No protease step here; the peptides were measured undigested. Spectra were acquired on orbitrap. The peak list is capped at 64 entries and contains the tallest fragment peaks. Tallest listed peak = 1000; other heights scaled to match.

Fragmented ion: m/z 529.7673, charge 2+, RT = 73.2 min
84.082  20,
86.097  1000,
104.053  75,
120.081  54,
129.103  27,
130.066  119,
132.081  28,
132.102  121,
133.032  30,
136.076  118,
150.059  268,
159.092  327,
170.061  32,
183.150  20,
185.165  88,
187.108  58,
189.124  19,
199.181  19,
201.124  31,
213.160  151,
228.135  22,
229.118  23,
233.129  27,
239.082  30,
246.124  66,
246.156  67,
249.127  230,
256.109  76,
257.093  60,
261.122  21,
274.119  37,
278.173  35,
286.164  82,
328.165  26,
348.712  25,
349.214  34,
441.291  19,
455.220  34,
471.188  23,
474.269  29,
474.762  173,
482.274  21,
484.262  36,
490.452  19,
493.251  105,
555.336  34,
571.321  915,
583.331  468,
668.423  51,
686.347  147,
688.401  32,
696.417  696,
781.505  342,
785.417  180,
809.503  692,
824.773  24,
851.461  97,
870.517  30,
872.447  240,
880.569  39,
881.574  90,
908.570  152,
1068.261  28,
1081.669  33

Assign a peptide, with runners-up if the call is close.
WSVDPLDRA (prob. 99%)

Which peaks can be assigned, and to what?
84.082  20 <n/a>,
86.097  1000 <L/I immonium>,
104.053  75 <n/a>,
120.081  54 <n/a>,
129.103  27 <n/a>,
130.066  119 <n/a>,
132.081  28 <n/a>,
132.102  121 <n/a>,
133.032  30 <n/a>,
136.076  118 <n/a>,
150.059  268 <n/a>,
159.092  327 <W immonium>,
170.061  32 <n/a>,
183.150  20 <n/a>,
185.165  88 <n/a>,
187.108  58 <n/a>,
189.124  19 <n/a>,
199.181  19 <n/a>,
201.124  31 <n/a>,
213.160  151 <n/a>,
228.135  22 <n/a>,
229.118  23 <n/a>,
233.129  27 <n/a>,
239.082  30 <n/a>,
246.124  66 <a2>,
246.156  67 <y2>,
249.127  230 <n/a>,
256.109  76 <b2-H2O>,
257.093  60 <n/a>,
261.122  21 <n/a>,
274.119  37 <b2>,
278.173  35 <n/a>,
286.164  82 <y5(2+)>,
328.165  26 <n/a>,
348.712  25 <n/a>,
349.214  34 <n/a>,
441.291  19 <n/a>,
455.220  34 <n/a>,
471.188  23 <n/a>,
474.269  29 <y4>,
474.762  173 <n/a>,
482.274  21 <internal PLDR>,
484.262  36 <n/a>,
490.452  19 <n/a>,
493.251  105 <n/a>,
555.336  34 <n/a>,
571.321  915 <y5>,
583.331  468 <n/a>,
668.423  51 <n/a>,
686.347  147 <y6>,
688.401  32 <n/a>,
696.417  696 <n/a>,
781.505  342 <n/a>,
785.417  180 <y7>,
809.503  692 <n/a>,
824.773  24 <n/a>,
851.461  97 <n/a>,
870.517  30 <n/a>,
872.447  240 <y8>,
880.569  39 <n/a>,
881.574  90 <n/a>,
908.570  152 <n/a>,
1068.261  28 <n/a>,
1081.669  33 <n/a>

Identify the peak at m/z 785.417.
m/z 785.417, ion y7, the last 7 residues (VDPLDRA), charge 1+.